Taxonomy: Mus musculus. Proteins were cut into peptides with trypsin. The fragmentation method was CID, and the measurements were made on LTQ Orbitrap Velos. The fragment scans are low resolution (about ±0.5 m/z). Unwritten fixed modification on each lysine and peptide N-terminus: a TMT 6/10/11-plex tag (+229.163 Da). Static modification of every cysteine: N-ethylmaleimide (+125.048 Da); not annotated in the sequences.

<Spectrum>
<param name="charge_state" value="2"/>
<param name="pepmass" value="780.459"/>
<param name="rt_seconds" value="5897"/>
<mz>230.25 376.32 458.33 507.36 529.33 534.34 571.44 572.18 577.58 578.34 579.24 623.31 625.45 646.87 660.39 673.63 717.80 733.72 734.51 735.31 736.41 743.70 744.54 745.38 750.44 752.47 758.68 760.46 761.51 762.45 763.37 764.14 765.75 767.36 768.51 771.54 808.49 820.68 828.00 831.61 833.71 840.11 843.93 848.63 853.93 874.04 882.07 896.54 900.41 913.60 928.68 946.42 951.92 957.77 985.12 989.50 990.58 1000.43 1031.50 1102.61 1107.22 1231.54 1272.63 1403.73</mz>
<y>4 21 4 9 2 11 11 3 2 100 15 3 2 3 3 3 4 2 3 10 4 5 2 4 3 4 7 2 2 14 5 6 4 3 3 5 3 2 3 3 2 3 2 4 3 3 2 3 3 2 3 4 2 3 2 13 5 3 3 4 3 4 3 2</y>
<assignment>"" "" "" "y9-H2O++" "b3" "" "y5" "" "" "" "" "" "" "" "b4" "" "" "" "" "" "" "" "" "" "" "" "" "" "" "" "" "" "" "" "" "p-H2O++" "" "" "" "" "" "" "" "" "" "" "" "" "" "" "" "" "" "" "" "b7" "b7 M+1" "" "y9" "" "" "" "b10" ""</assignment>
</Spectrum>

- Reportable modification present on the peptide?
  No, there is none to report.

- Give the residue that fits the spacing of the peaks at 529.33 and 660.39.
  Measured gap 131.06 versus residue mass 131.04: a match to methionine (M).

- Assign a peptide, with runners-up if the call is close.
  VEAMTLDLAVLR
Reliability: confident

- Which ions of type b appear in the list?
  b3, b4, b7 and b10.